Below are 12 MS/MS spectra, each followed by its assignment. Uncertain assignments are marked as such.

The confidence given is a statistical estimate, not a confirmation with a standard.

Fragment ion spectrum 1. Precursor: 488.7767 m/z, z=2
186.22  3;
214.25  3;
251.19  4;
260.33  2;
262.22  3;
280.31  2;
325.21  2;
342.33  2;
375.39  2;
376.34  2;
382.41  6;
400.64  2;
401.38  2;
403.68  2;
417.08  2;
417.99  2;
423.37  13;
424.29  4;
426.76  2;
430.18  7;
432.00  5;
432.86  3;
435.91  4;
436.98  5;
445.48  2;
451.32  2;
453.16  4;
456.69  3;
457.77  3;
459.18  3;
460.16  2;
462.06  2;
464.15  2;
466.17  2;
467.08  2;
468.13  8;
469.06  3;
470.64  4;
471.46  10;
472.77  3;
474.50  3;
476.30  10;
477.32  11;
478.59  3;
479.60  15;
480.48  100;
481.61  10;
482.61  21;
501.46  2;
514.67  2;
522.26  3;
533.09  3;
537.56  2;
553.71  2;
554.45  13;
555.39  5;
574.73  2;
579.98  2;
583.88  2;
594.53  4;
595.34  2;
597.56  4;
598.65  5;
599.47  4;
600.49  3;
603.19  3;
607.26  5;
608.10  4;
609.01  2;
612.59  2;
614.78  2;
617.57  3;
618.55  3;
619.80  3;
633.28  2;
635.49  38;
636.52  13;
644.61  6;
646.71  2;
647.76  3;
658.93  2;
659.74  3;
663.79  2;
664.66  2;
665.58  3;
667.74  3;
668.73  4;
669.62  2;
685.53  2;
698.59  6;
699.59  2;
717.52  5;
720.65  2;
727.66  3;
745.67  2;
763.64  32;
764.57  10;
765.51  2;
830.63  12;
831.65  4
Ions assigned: 423.37: y3 +YLK, 635.49: y5 +PD, 763.64: y6 +K, 214.25: b2 +NV, 554.45: b5 +KPD, 717.52: b6 +Y, 830.63: b7 +L, 186.22: a2, 424.29: y3 M+1, 555.39: b5 M+1, 636.52: y5 M+1, 764.57: y6 M+1, 831.65: b7 M+1
First choice: NVKPDYLK (70%); or other (30%)

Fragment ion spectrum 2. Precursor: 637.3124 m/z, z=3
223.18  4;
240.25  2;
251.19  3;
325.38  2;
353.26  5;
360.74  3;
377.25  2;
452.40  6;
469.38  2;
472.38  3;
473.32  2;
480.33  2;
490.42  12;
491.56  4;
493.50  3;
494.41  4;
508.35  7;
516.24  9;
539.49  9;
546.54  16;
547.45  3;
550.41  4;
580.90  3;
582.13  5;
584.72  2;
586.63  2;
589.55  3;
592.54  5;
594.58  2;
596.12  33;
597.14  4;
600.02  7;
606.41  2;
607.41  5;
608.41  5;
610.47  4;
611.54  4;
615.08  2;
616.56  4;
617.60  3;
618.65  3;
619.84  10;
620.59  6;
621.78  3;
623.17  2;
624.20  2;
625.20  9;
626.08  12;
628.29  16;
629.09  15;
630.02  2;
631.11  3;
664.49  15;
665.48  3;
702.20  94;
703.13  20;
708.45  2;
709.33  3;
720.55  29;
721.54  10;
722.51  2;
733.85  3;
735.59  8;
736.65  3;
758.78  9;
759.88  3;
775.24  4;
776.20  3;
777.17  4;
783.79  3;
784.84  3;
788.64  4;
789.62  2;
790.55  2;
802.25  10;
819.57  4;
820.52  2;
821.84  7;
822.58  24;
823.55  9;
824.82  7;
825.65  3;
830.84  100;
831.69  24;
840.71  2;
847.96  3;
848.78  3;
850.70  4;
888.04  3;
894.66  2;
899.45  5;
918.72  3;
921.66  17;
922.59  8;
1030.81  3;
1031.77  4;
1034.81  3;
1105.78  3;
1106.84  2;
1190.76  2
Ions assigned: none made
First choice: no confident match

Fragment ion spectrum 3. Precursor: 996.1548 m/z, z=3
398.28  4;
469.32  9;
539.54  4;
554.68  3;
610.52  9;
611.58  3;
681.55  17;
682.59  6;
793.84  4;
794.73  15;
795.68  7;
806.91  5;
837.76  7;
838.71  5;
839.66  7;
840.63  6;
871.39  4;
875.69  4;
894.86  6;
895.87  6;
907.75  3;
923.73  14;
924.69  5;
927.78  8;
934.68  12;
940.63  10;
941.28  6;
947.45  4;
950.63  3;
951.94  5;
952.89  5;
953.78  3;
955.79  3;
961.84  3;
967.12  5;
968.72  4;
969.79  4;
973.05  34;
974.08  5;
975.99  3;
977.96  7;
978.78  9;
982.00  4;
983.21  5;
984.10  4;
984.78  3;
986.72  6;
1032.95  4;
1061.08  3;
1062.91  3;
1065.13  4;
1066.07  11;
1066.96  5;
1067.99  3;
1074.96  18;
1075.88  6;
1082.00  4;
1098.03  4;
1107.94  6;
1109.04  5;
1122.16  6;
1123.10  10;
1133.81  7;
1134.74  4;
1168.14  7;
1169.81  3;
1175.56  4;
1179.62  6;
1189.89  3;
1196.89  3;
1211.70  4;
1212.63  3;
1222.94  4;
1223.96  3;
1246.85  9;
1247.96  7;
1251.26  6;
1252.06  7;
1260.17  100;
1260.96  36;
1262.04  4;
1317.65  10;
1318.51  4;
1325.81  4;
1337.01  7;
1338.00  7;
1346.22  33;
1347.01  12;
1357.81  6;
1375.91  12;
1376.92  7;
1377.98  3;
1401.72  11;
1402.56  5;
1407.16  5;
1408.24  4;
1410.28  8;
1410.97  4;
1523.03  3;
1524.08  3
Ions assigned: none made
First choice: none found

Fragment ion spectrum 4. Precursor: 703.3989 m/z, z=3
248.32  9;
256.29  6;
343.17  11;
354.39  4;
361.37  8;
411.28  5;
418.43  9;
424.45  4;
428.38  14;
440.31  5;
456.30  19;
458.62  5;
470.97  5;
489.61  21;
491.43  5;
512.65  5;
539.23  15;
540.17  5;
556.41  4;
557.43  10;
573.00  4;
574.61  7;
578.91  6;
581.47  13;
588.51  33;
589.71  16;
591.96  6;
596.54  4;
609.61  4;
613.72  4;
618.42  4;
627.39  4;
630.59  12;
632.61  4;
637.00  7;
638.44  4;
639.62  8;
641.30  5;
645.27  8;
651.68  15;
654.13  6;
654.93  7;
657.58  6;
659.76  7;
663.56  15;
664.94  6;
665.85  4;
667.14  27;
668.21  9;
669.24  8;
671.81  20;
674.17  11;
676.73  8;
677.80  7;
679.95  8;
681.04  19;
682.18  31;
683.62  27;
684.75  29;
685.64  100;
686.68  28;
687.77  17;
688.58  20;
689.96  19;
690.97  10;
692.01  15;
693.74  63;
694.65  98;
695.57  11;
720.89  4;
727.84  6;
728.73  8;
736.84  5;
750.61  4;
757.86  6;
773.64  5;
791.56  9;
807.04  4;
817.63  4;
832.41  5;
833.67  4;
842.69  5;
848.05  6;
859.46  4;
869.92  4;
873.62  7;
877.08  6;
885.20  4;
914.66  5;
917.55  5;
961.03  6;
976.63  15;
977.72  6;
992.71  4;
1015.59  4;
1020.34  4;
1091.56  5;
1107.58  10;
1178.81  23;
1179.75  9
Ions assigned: none made
First choice: unknown

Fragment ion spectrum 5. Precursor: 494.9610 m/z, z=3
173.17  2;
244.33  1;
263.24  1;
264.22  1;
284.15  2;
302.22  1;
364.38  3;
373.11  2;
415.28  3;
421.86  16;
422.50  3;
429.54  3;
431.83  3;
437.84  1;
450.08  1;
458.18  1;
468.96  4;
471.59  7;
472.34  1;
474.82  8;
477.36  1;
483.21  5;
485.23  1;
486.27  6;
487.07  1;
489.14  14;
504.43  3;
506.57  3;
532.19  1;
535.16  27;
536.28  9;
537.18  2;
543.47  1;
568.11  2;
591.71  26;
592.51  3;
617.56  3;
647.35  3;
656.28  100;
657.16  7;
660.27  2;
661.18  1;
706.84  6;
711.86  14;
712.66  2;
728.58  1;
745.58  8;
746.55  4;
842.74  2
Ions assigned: 506.57: y8²⁺, 535.16: y9²⁺ +G, 591.71: y10²⁺ +L, 656.28: y11²⁺ +E, 173.17: b2 +AT, 415.28: b4 +EL, 489.14: precursor-H2O³⁺
First choice: ATELGLQVKPWIK (90%)
Modified residues: none

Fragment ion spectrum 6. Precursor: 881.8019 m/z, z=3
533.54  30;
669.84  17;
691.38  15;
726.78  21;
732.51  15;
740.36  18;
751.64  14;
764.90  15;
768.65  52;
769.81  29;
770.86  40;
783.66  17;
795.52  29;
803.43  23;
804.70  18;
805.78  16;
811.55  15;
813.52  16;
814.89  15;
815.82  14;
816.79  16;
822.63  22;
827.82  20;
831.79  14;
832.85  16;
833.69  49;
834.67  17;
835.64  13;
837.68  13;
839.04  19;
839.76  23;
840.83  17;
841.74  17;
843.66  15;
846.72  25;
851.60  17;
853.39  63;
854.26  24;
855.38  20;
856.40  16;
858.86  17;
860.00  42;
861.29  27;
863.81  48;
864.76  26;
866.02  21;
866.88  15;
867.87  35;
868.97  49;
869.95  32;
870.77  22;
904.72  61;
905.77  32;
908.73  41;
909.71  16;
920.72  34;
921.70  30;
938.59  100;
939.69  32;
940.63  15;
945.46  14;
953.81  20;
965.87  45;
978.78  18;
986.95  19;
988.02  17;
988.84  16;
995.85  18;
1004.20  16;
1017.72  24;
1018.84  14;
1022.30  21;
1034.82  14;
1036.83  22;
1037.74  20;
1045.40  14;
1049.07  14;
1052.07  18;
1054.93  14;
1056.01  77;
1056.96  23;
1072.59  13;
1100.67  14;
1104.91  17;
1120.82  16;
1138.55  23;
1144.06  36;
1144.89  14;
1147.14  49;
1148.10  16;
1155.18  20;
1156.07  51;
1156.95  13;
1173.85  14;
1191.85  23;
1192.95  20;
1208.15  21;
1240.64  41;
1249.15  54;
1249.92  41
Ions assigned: none made
First choice: none found

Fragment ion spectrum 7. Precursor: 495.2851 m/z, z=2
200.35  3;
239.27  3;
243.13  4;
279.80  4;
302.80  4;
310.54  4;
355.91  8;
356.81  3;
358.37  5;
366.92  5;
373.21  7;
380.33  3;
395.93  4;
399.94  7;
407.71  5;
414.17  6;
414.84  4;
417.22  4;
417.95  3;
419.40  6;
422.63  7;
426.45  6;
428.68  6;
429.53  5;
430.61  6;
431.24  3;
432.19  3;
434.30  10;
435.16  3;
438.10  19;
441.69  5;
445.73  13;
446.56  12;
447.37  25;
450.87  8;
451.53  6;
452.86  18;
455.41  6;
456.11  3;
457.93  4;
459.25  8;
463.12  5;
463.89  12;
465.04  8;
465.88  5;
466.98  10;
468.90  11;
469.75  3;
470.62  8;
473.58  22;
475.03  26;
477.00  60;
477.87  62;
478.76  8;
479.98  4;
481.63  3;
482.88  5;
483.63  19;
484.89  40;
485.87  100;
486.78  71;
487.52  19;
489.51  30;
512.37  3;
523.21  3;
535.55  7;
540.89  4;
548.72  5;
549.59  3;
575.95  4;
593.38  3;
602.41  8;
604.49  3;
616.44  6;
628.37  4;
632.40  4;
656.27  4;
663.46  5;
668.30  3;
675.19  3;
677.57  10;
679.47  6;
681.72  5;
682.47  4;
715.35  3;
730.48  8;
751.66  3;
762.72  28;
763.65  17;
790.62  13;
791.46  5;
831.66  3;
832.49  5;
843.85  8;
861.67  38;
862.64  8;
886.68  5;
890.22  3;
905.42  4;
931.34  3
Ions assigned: none made
First choice: unassigned

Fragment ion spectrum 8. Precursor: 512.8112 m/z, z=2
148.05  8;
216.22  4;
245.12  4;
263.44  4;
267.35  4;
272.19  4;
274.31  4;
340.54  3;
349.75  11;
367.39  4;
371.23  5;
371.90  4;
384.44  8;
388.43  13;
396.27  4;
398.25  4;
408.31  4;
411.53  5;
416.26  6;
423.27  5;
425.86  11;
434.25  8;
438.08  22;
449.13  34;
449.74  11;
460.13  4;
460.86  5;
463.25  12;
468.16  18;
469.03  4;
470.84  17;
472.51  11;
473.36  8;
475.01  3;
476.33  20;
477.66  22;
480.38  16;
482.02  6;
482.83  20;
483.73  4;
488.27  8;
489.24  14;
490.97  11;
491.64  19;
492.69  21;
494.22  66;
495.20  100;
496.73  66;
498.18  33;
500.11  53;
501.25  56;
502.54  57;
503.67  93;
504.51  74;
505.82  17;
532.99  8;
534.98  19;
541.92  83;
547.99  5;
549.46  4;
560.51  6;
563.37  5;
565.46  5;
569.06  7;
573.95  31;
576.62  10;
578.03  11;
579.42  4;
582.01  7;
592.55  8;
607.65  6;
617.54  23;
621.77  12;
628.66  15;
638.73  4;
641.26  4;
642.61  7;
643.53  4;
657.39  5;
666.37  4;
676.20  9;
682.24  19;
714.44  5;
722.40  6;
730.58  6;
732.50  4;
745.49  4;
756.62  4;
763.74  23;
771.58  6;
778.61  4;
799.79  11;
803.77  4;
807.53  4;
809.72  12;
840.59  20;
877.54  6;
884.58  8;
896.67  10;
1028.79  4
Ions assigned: 272.19: y2 +PR, 896.67: y7, 449.13: y7²⁺, 425.86: b7²⁺, 579.42: b5-H2O, 503.67: precursor-H2O²⁺
First choice: KPRTNRPR (40%); or other (60%)

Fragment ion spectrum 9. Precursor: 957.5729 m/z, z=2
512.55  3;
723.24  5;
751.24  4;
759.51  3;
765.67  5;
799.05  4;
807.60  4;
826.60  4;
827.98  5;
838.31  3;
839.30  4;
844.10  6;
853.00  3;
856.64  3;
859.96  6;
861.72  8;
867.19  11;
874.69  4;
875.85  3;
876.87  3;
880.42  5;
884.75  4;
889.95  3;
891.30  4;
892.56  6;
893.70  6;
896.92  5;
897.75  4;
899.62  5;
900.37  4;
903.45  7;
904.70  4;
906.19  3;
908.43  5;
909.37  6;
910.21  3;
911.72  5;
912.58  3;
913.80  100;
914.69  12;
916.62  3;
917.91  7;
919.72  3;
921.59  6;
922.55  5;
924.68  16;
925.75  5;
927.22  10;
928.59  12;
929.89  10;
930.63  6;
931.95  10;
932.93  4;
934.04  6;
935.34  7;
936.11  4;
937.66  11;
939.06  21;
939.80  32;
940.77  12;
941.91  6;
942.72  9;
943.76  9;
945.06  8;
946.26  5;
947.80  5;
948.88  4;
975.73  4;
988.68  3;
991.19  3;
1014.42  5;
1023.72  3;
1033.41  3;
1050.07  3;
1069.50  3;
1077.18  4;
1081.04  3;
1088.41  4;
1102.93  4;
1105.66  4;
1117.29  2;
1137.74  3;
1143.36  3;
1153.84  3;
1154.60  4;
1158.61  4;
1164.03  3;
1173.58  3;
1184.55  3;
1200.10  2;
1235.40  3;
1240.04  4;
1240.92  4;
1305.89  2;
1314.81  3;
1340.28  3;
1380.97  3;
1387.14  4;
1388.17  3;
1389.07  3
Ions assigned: none made
First choice: none found

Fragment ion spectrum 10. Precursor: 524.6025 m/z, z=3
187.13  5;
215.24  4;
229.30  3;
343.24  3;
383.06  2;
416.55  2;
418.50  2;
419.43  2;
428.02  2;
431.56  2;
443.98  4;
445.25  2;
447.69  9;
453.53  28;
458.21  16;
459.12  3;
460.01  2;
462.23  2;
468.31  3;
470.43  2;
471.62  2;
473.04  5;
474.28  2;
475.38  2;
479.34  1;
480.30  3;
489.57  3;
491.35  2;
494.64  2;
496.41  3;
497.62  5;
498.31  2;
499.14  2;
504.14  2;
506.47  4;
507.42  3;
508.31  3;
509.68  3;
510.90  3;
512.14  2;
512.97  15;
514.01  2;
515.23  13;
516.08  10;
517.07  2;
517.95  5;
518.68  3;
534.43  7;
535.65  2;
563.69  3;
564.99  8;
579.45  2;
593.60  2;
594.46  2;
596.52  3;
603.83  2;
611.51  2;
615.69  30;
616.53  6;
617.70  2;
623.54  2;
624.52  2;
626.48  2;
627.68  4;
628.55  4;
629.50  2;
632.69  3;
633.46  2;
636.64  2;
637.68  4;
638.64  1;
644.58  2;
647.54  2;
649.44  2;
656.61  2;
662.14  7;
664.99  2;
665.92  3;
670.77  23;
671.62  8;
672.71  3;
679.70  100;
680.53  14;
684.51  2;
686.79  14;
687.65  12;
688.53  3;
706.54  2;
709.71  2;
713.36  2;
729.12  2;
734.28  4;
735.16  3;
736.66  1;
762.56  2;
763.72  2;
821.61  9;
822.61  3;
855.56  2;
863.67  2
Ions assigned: 615.69: y11²⁺, 679.70: y12²⁺ +Q, 453.53: y12³⁺, 215.24: b2 +DV, 343.24: b3 +Q, 515.23: b5 +TA, 670.77: y12-H2O²⁺ or y12-NH3²⁺
First choice: DVQTALHVEFMPGK (50%); or other (50%)

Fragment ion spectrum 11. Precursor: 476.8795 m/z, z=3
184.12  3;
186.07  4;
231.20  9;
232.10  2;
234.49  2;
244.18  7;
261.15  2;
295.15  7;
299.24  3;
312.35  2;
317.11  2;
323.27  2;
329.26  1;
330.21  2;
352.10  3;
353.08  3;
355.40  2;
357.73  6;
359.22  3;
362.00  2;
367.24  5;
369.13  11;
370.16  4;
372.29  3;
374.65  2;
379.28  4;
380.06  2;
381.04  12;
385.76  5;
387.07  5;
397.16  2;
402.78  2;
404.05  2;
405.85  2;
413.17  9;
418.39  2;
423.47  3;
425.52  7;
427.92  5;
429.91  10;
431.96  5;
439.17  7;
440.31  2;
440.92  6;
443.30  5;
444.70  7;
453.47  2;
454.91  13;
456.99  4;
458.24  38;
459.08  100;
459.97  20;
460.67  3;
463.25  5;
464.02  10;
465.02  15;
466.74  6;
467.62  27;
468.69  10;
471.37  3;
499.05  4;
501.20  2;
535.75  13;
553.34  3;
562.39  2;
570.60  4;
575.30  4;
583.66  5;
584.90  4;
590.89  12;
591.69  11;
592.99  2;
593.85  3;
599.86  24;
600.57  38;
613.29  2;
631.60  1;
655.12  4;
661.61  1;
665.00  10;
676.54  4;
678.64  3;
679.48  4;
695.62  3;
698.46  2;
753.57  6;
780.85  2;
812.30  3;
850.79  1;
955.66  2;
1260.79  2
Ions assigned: none made
First choice: unassigned

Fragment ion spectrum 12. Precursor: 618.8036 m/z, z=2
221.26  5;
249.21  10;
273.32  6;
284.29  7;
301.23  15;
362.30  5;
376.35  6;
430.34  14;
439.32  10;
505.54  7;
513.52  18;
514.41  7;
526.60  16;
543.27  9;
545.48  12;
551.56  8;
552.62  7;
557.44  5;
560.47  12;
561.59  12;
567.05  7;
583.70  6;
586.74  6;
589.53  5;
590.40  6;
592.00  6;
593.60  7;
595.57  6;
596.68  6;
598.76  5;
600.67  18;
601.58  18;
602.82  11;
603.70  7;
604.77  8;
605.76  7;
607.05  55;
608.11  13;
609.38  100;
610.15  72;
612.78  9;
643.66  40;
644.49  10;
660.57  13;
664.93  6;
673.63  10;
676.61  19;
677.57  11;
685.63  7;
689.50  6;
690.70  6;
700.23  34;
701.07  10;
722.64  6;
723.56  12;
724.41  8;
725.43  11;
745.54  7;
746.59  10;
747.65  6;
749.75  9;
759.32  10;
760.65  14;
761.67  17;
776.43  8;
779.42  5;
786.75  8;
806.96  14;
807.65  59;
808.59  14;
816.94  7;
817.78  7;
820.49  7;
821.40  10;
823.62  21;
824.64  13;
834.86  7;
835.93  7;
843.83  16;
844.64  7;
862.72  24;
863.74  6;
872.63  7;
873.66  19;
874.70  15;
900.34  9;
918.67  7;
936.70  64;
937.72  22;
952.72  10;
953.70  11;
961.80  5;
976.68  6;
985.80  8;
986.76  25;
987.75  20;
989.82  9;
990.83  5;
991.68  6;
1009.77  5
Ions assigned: 545.48: y5, 660.57: y6 +D, 807.65: y7 +F, 936.70: y8 +E, 301.23: b2 +NW, 430.34: b3 +E, 779.42: b6 +FDS, 991.68: b8 +LV, 918.67: y8-H2O, 284.29: b2-NH3, 560.47: b4-NH3, 609.38: precursor-H2O²⁺, 808.59: y7 M+1, 937.72: y8 M+1
First choice: NWEFDSLVAR (75%); or other (25%)

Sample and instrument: Sample source (organism): Selaginella moellendorffii. Enzyme used for proteolysis: trypsin. The data come from Orbitrap Fusion Lumos. The fragment scans are low resolution (about ±0.5 m/z).